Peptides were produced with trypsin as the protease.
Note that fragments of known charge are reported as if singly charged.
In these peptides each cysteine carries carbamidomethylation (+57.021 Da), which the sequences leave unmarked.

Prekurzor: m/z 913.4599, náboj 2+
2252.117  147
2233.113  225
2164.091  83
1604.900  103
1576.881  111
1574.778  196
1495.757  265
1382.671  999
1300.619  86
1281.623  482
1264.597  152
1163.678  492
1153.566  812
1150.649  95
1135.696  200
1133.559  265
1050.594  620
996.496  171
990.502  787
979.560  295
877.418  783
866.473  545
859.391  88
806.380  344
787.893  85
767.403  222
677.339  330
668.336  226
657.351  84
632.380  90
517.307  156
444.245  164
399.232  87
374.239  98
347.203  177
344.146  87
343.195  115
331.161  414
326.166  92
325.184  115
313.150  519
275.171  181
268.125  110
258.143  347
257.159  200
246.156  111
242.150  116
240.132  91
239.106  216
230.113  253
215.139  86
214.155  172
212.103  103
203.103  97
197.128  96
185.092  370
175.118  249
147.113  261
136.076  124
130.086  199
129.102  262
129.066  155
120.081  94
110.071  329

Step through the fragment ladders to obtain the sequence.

The precursor's neutral mass is 1824.905 Da, given m/z 913.4599 and charge 2+.

y series, read from the C-terminus, starting from water plus a proton (19.018):
y1 175.118: +156.100 = R
y2 246.156: +71.038 = A
y3 347.203: +101.047 = T
y5 517.307: +170.104 = a gap that fits A + V, or G + L/I (order open)
y6 677.339: +160.032 = C(+57.02)
y7 806.380: +129.041 = E
y8 877.418: +71.038 = A
y9 990.502: +113.084 = L/I
y10 1153.566: +163.064 = Y
y11 1281.623: +128.057 = Q
y12 1382.671: +101.048 = T
y13 1495.757: +113.086 = L/I
End of the y ladder to MH+: 330.16 = a gap that this step does not resolve

The b-ion series, read from the N-terminus, with a start of 1.007 (one proton):
b2 203.103: +202.096 = a gap that fits A + M, or T + T (order open)
b3 331.161: +128.058 = Q
b4 444.245: +113.084 = L/I

The steps fix (202.096 Da)QLTQYLAEC(170.104 Da)TAR, where a mass stands for residues that they leave open. Each L may be isoleucine.

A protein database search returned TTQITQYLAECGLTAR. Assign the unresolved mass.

Gap 202.096 -> TT (202.095)
Gap 170.104 -> GL (170.106)
Total: 1824.904 Da calculated, 1824.905 Da from the precursor.

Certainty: 0.99
Peak annotations:
136.076 imm(Y)
175.118 y(1)
185.092 b(2)-H2O
197.128 int IT-H2O
203.103 b(2)
212.103 int TQ-H2O
214.155 int QI-CO
215.139 int IT
230.113 int TQ
242.150 int QI
246.156 y(2)
313.150 b(3)-H2O
325.184 int TQI-H2O
331.161 b(3)
343.195 int TQI
347.203 y(3)
444.245 b(4)
517.307 y(5)
677.339 y(6)
806.380 y(7)
877.418 y(8)
990.502 y(9)
1153.566 y(10)
1264.597 y(11)-NH3
1281.623 y(11)
1382.671 y(12)
1495.757 y(13)